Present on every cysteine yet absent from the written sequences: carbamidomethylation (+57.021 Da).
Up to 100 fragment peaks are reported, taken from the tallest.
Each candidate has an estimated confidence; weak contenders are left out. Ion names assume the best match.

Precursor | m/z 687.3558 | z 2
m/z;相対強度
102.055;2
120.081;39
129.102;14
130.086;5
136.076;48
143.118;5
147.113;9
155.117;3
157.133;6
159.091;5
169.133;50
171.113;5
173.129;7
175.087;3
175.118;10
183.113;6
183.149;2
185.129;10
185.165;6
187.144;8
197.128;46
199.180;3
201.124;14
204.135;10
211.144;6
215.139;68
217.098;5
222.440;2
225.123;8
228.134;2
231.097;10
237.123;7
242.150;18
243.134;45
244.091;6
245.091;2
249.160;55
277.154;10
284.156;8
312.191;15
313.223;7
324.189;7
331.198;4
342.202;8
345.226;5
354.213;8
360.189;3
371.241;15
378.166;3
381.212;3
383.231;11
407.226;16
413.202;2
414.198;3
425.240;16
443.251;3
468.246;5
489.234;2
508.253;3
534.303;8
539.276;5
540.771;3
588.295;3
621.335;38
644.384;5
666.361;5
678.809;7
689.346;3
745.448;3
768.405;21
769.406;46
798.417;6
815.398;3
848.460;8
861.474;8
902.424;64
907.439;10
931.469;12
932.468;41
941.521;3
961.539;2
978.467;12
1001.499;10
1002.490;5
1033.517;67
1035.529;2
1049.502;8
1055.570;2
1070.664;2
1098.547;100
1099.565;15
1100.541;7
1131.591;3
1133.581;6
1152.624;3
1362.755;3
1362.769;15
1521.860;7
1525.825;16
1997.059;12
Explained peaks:
- 175.118: y1
- 371.241: y3
- 534.303: y4
- 621.335: y5
- 768.405: y6
- 931.469: y7
- 1131.591: y9
- 243.134: b2
- 342.202: b3
- 443.251: b4
- 1100.541: b9
- 354.213: y3-NH3
- 508.253: y8-NH3²⁺
- 225.123: b2-H2O
- 324.189: b3-H2O
- 425.240: b4-H2O
- 102.055: a1
- 215.139: a2
- 360.189: int(YPV)
- 120.081: Imm-F
- 136.076: Imm-Y
Interpretation: EIVTYFSYPVR (prob. 99%)
Elemental formula: C66H96N14O18 | Precursor error: -4.1 ppm | Matched intensity: 28% | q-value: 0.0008 | Residues whose order the peaks leave open: E1-I2

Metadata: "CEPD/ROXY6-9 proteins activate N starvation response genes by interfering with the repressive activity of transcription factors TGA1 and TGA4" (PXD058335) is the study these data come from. The sample analysed here came from Arabidopsis thaliana. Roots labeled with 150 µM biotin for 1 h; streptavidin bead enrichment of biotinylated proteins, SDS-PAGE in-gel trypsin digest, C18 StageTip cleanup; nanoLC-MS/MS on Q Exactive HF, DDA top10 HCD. Recorded for this sample: strain: Col-0; material: root; treatment: biotin 150 µM, 1 h; extract: streptavidin pull-down of biotinylated proteins. The proteins were cleaved with trypsin. Note that the instrument was Q Exactive HF. The peak lists were processed by MaxQuant, which moves fragments of known charge to their 1+ m/z.